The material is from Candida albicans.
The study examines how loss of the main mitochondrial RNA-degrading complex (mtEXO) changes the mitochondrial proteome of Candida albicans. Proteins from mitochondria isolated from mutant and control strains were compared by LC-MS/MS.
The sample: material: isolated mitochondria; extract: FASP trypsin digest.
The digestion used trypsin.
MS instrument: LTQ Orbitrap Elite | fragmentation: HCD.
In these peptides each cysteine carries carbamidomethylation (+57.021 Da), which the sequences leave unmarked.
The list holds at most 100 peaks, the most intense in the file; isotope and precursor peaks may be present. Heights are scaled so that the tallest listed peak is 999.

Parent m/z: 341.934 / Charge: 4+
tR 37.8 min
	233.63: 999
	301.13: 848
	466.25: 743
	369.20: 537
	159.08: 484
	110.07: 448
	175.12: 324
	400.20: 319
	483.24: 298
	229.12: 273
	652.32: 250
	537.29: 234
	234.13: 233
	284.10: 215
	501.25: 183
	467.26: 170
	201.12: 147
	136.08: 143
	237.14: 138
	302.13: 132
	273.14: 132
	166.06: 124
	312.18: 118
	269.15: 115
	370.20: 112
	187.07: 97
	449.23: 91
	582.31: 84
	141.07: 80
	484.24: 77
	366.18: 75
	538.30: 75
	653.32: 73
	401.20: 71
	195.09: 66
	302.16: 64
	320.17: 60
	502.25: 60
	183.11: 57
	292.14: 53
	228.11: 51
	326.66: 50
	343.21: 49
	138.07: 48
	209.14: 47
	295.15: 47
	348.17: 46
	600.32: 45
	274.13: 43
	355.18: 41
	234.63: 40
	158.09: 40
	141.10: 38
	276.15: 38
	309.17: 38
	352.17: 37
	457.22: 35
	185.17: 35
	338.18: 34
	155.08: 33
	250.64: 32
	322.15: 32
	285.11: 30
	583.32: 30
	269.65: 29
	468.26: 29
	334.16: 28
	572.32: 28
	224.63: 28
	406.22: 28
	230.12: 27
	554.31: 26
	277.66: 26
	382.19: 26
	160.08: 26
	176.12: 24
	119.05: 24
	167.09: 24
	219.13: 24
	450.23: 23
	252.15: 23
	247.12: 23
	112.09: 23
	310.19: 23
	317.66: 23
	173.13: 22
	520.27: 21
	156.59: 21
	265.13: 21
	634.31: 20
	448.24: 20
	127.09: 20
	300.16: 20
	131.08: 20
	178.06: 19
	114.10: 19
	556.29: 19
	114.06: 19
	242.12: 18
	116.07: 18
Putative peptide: YHVTVIDAPGHR
Reliability: firm, 99%
Calculated monoisotopic mass: 1363.6997 Da | Bonds covered: 10 of 11 | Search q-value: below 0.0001 | Source protein: Elongation factor 1-alpha 1 (TEF1, P0CY35) | Location: 85-96 | Organism: Candida albicans | Stretches of unproven order: Y1-H2
Peak labels:
  110.07 imm. H
  112.09 imm. R-NH3
  127.09 internal PG-CO
  136.08 imm. Y
  155.08 internal PG
  156.59 y2++
  158.09 y1-NH3+
  159.08 internal DA-CO
  160.08 internal DA-CO M+1
  167.09 internal GH-CO
  173.13 internal VT-CO
  175.12 y1+
  176.12 y1+ M+1
  183.11 internal VT-H2O
  187.07 internal DA
  195.09 internal GH
  201.12 internal VT
  209.14 internal HV-CO
  229.12 internal ID
  230.12 internal ID M+1
  233.63 y4++
  234.13 y4++ M+1
  234.63 y4++ M+2
  237.14 internal HV
  242.12 b4-H2O++
  269.15 y5++
  269.65 y5++ M+1
  273.14 a2+
  292.14 internal PGH
  295.15 y2-NH3+
  300.16 internal IDA
  301.13 b2+
  302.13 b2+ M+1
  312.18 y2+
  317.66 y6-H2O++
  320.17 internal HVT-H2O
  326.66 y6++
  338.18 internal HVT
  352.17 y3-NH3+
  369.20 y3+
  370.20 y3+ M+1
  382.19 b3-H2O+
  400.20 b3+
  401.20 b3+ M+1
  448.24 y4-H2O+
  449.23 y4-NH3+
  450.23 y4-NH3+ M+1
  466.25 y4+
  467.26 y4+ M+1
  468.26 y4+ M+2
  483.24 b4-H2O+
  484.24 b4-H2O+ M+1
  501.25 b4+
  502.25 b4+ M+1
  520.27 y5-NH3+
  537.29 y5+
  538.30 y5+ M+1
  572.32 a5+
  582.31 b5-H2O+
  600.32 b5+
  634.31 y6-H2O+
  652.32 y6+
  653.32 y6+ M+1